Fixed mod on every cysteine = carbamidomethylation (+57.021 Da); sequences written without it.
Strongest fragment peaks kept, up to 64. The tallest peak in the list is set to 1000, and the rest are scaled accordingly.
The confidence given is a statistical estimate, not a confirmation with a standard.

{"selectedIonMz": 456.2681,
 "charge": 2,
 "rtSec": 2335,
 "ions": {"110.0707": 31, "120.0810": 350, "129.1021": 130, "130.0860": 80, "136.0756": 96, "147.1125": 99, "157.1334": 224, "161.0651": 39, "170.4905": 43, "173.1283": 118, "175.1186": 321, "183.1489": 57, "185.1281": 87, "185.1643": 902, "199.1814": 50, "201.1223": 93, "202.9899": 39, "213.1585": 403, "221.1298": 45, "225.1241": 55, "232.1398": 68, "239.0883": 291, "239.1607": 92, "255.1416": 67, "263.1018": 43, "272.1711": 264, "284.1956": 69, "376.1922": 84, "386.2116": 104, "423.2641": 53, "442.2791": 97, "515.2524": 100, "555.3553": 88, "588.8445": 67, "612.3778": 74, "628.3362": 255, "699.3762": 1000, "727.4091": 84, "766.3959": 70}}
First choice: VIALENPR (near certain)
PTMs: none
Formula: C40H70N12O12
Theoretical neutral mass: 910.5236 Da
Precursor mass error: -2.2 ppm
Matched intensity: 61%
Protein: Protein FAM135B (FAM135B, Q49AJ0)
Species: Homo sapiens
Neutral mass: 910.522 Da
Residues whose order the peaks leave open: V1-I2
Annotation: 175.1186 y1 | 272.1711 y2 | 386.2116 y3 | 515.2524 y4 | 628.3362 y5 | 699.3762 y6 | 213.1585 b2 | 284.1956 b3 | 255.1416 y2-NH3 | 185.1643 a2 | 157.1334 int. IA-CO | 185.1281 int. IA

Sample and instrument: The specimen is from Homo sapiens. For digestion, trypsin was used. Fragmentation used: HCD.